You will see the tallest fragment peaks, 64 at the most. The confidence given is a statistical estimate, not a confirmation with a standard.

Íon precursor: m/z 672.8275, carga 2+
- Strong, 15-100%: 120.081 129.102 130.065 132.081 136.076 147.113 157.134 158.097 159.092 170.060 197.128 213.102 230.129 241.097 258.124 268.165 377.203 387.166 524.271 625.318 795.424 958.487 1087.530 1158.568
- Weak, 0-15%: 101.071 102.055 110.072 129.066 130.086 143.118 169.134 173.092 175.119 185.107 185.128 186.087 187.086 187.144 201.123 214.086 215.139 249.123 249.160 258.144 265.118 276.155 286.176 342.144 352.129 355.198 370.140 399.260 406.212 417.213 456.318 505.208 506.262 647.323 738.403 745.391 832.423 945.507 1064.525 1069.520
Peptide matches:
1. WAEYGLTFTEK (confidence 0.99)
PTMs: none | Calculated monoisotopic mass: 1343.6398 Da | Explained intensity: 53% | Cleavages seen: 10 of 10 | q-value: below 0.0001 | Measured neutral mass: 1343.640 Da
Fragment ions: 102.055 immonium E | 120.081 immonium F | 129.102 y1-H2O | 130.086 y1-NH3 | 136.076 immonium Y | 147.113 y1 | 159.092 immonium W | 230.129 a2 | 249.123 internal-TF | 258.124 b2 | 258.144 y2-H2O | 276.155 y2 | 377.203 y3 | 387.166 b3 | 506.262 y4-H2O | 524.271 y4 | 625.318 y5 | 738.403 y6 | 795.424 y7 | 958.487 y8 | 1087.530 y9 | 1158.568 y10
Apparently also in the isolation window: ITALLSPELC(cam)VK, 2+, precursor 672.38. Ions: 215.139 b2 | 286.176 b3 | 399.260 b4 | 406.212 y3 | 745.391 y6 | 832.423 y7 | 945.507 y8

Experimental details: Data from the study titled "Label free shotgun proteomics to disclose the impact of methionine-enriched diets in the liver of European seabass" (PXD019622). The sample was obtained from Dicentrarchus labrax. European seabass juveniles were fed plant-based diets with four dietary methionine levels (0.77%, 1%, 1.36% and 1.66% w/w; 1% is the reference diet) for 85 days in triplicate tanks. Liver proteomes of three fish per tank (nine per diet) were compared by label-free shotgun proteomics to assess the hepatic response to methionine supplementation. Digest: trypsin. Spectra were acquired on Q Exactive.